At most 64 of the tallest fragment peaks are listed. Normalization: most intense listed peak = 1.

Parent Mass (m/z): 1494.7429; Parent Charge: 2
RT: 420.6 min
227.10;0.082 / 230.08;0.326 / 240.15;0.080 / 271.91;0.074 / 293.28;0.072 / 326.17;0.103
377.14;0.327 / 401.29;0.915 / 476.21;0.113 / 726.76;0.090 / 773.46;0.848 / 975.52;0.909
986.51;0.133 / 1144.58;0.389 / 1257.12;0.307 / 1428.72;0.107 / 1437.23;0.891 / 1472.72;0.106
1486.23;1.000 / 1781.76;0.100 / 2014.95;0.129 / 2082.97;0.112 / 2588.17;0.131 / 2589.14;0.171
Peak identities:
m/z 227.10: internal PE
m/z 230.08: b2
m/z 326.17: internal VPE
m/z 377.14: b3
m/z 401.29: y3
m/z 476.21: b4
m/z 773.46: y6
m/z 975.52: y8
m/z 986.51: y17^2
m/z 1257.12: y22^2
m/z 1428.72: y25-NH3^2
m/z 1437.23: y25^2
m/z 1486.23: precursor-NH3^2
m/z 2082.97: b19-H2O
m/z 2588.17: b23
Suggested sequence: DNFVPEVSELAQEVIEVDSDTRDLLR
Match confidence: 90%
Molecular formula: C128H206N34O48 | Mass error: -0.4 ppm | Bonds covered: 8 of 25 | Neutral mass: 2987.471 Da

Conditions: The sample was sourced from Trichoplax sp. H2. Recorded for this sample: material: whole animals. Digestion: trypsin. Setup: Q Exactive, HCD.